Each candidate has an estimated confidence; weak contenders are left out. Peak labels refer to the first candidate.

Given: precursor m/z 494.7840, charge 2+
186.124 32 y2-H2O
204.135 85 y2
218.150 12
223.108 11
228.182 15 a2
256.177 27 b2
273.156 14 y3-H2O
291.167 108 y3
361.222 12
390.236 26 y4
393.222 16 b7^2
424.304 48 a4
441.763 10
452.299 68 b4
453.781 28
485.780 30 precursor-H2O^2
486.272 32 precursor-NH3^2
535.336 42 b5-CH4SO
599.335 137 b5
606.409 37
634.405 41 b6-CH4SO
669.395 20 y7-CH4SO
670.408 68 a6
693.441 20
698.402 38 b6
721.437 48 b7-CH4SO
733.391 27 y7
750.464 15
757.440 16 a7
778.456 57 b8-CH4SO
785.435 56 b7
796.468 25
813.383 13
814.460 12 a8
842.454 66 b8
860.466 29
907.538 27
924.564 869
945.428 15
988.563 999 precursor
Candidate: RVPVM(ox)VSGK
Conf.: 99%
Other candidates: -
Matched intensity: 65%
Cleavages seen: 6 of 8
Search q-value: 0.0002
Organism: Saccharomyces cerevisiae
Measured neutral mass: 987.553 Da
Order not shown by the fragments: R1-V2, P3-V4

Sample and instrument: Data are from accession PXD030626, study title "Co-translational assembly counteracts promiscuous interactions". Sample organism: Saccharomyces cerevisiae. Conditions of this sample: material: affinity pull-down eluate. The digesting enzyme was trypsin. Instrument: Orbitrap Fusion Lumos. Fragments with a clear isotope pattern were recalculated as singly charged ions.